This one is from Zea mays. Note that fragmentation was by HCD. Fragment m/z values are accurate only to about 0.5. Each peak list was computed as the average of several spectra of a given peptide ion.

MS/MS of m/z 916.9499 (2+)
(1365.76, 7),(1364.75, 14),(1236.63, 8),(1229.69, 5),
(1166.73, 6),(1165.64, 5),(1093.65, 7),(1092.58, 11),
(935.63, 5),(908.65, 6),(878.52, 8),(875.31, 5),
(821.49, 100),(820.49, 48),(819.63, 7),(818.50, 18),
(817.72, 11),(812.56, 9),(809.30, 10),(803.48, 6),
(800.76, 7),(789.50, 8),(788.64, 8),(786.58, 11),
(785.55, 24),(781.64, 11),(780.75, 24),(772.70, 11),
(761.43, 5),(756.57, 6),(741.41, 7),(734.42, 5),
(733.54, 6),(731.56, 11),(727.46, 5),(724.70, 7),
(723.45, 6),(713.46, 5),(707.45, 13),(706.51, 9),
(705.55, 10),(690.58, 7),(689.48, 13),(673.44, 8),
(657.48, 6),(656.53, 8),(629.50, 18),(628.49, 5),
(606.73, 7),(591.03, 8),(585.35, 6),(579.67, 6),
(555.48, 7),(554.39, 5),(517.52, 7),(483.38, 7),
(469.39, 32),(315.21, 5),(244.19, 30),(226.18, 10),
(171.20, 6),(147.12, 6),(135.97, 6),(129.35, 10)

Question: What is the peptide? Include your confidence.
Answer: VVYQNHSSSYAQPGAPK
Confidence in the match: very strong

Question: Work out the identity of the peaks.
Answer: y1 = 147.12, a2 = 171.20, y2-H2O = 226.18, y2 = 244.19, y3 = 315.21, y5 = 469.39, a6 = 713.46, b6-H2O = 723.45, b13²⁺ = 731.56, b6 = 741.41, y11 = 1092.58, y11+i = 1093.65, b10 = 1165.64, y12 = 1229.69, b11 = 1236.63, b12 = 1364.75, b12+i = 1365.76

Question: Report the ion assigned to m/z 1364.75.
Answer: The ion b12 accounts for m/z 1364.75: the first 12 residues (VVYQNHSSSYAQ), charge 1+.

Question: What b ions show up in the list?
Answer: b6, b10, b11, b12 and b13.

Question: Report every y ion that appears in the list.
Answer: y1, y2, y3, y5, y11 and y12.